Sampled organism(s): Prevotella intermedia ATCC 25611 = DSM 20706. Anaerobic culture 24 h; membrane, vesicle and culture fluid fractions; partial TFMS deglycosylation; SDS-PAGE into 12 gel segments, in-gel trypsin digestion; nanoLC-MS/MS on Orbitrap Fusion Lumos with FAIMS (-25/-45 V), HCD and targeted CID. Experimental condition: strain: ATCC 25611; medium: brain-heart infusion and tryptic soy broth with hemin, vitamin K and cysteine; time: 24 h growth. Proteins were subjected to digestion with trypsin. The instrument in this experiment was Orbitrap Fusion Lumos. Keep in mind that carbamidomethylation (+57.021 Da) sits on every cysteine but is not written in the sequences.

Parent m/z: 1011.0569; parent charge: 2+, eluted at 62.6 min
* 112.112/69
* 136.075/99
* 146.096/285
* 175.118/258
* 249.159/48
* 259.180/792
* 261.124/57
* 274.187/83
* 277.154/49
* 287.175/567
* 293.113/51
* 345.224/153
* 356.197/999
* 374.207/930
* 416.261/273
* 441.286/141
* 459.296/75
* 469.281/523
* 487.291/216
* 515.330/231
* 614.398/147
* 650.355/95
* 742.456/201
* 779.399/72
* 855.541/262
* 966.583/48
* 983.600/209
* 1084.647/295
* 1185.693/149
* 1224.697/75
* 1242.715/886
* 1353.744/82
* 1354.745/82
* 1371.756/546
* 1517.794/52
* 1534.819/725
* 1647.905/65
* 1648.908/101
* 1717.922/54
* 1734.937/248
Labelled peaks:
  175.12 y1 +R
  274.19 y2 +V
  345.22 y3 +A
  416.26 y4 +A
  515.33 y5 +V
  614.40 y6 +V
  742.46 y7 +Q
  855.54 y8 +L
  983.60 y9 +Q
  1084.65 y10 +T
  1185.69 y11 +T
  1242.72 y12 +G
  1371.76 y13 +E
  1534.82 y14 +Y
  1647.91 y15 +I
  1734.94 y16 +S
  287.18 b2 +[+26.0157]-IF
  374.21 b3 +S
  487.29 b4 +I
  650.36 b5 +Y
  779.40 b6 +E
  1224.70 y12-H2O
  1353.74 y13-H2O
  1517.79 y14-NH3
  1717.92 y16-NH3
  356.20 b3-H2O
  469.28 b4-H2O
  112.11 a1
  259.18 a2
  459.30 a4
  249.16 int. IY-CO
  277.15 int. IY
  293.11 int. YE
  136.08 immonium Y
  1354.75 y13-H2O M+1
  1648.91 y15 M+1
Candidates, best first:
  [+26.0157]-IFSIYEGTTQLQVVAAVR | 0.85
  none of these | 0.15
Calculated monoisotopic mass: 2020.0993 Da | Error: -0.0 ppm | Share of listed intensity explained: 95% | Bonds covered: 16 of 17 | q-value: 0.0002 | Stretches of unproven order: I1-F2